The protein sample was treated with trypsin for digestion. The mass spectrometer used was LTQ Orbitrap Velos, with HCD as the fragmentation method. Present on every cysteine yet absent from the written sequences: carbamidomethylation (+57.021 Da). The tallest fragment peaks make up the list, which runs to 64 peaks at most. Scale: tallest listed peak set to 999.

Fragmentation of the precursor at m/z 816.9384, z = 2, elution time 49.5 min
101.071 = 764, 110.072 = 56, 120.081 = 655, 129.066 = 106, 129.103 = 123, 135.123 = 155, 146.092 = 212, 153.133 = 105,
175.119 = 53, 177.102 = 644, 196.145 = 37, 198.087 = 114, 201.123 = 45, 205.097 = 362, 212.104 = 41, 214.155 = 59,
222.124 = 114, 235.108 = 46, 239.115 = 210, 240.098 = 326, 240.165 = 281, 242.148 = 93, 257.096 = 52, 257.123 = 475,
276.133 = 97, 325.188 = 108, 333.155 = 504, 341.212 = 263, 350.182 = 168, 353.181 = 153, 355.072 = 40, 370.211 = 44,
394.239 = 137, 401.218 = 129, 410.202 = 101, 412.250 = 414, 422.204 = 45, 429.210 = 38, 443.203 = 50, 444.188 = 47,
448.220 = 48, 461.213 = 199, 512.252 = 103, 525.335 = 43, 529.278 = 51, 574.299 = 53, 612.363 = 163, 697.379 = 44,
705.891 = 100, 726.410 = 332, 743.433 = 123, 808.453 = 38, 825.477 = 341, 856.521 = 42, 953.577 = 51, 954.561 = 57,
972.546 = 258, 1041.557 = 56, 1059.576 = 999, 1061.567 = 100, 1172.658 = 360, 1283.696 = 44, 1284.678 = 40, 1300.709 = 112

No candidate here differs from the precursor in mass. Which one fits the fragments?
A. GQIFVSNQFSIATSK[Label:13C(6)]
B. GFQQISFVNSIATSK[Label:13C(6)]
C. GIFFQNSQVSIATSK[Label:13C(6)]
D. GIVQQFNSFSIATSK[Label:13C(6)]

GFQQISFVNSIATSK[Label:13C(6)], candidate B.

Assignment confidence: 0.99
Fragment matches:
  101.071 immonium Q
  120.081 immonium F
  135.123 y1-H2O+
  153.133 y1+
  177.102 a2+
  201.123 int IS
  205.097 b2+
  214.155 int QI-CO
  235.108 int SF
  240.165 y2+
  242.148 int QI
  257.123 int QQ
  276.133 int FQ
  333.155 b3+
  341.212 y3+
  370.211 int QQI
  394.239 y4-H2O+
  412.250 y4+
  443.203 b4-H2O+
  444.188 b4-NH3+
  448.220 int SFVN
  461.213 b4+
  525.335 y5+
  574.299 b5+
  612.363 y6+
  705.891 y13-H2O++
  726.410 y7+
  808.453 y8-NH3+
  825.477 y8+
  972.546 y9+
  1059.576 y10+
  1172.658 y11+
  1283.696 y12-NH3+
  1300.709 y12+